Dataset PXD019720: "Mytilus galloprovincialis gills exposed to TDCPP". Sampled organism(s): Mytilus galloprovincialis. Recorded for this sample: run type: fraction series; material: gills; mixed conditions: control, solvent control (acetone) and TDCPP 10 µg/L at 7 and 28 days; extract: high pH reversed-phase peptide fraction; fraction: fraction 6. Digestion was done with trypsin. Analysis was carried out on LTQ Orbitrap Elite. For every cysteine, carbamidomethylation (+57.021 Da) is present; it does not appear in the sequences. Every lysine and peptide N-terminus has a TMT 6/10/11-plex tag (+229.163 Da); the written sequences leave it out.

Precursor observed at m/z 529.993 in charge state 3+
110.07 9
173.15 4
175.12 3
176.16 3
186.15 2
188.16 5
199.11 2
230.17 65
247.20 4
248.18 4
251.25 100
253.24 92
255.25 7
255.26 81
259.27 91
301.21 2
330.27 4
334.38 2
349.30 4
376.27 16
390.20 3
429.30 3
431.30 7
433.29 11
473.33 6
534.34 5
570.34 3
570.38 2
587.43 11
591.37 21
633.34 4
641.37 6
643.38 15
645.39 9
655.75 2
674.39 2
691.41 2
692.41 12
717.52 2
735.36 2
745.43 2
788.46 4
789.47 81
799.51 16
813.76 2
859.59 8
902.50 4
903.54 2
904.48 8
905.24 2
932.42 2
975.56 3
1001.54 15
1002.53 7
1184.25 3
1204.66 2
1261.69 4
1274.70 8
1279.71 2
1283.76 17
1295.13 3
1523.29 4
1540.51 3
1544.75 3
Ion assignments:
- cleaved tag, 230.17
- y1, 376.27
- y2, 433.29
- y3, 534.34
- b1, 587.43
- y4, 591.37
- y5-H2O, 674.39
- y5, 692.41
- y6, 789.47
- b3, 799.51
- y7, 904.48
- y8, 1001.54
Proposed peptide: KPDPTGTGK (99%)
Modifications: only the fixed ones | Chemical formula: C62[13C]12H125N14[15N]3O20 | Calculated monoisotopic mass: 1586.9600 Da | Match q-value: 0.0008 | Source protein: Dynein axonemal heavy chain 7 (MGAL_10B059751, A0A8B6GAC6) | Protein positions: 2017-2025 | Residues whose order the peaks leave open: none